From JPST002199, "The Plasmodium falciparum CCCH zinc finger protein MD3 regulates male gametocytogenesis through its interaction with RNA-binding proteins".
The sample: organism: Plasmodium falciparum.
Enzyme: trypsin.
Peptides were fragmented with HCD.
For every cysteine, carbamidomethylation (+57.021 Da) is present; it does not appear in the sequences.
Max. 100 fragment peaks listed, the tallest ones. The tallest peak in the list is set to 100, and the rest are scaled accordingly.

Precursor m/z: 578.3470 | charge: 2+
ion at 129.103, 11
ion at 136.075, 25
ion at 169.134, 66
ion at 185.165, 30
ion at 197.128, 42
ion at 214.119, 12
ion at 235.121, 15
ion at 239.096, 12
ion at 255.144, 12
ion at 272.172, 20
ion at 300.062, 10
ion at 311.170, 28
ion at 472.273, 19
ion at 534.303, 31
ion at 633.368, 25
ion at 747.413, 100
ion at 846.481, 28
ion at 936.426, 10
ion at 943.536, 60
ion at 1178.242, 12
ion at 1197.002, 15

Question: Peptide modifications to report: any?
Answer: No, none.

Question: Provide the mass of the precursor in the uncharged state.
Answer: The value is 1154.679 Da, the product of (m/z − 1.00728) and 2.

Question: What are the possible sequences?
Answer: LVPVNVYVPR (99%)

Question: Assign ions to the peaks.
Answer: imm(Y) at 136.08; int. VP-CO at 169.13; a2 at 185.17; int. VP at 197.13; int. VN at 214.12; y2-NH3 at 255.14; y2 at 272.17; int. PVN at 311.17; y8^2+ at 472.27; y4 at 534.30; y5 at 633.37; y6 at 747.41; y7 at 846.48; y8 at 943.54

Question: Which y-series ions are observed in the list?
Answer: y2, y4, y5, y6, y7 and y8.